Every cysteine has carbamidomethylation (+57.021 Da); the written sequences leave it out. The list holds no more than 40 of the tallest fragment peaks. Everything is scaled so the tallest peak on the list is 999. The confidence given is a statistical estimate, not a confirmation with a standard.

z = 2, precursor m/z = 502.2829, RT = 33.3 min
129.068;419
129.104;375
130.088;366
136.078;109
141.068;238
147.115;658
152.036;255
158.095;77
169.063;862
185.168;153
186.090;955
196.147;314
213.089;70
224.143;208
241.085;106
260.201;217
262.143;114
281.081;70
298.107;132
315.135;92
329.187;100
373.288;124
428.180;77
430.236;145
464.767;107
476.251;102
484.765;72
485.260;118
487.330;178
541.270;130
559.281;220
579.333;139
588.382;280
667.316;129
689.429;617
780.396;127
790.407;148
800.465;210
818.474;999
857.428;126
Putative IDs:
1. GQETTNLIK, high, 99%
Calculated mass: 1002.5346 Da; Precursor mass error: +16.6 ppm; Intensity explained: 65%; Cleavages seen: 7 of 8; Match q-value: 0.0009; Protein match: Response regulator (eutV, A0A1D2L2J6); Residues: 122-130; Species: Brochothrix thermosphacta
Fragment annotation:
m/z 129.104: y1-18
m/z 130.088: y1-17
m/z 147.115: y1
m/z 158.095: a2
m/z 169.063: b2-17
m/z 186.090: b2
m/z 260.201: y2
m/z 298.107: b3-17
m/z 315.135: b3
m/z 329.187: internal TNL
m/z 373.288: y3
m/z 430.236: internal TTNL
m/z 464.767: y8-18^2
m/z 487.330: y4
m/z 588.382: y5
m/z 689.429: y6
m/z 800.465: y7-18
m/z 818.474: y7

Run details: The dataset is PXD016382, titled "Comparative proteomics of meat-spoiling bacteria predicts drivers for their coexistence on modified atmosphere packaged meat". Sample details: material: bacterial cells; medium: meat simulation medium; time: exponential growth phase. Protease: trypsin. Instrument used: Q Exactive HF-X. Fragmentation used: HCD.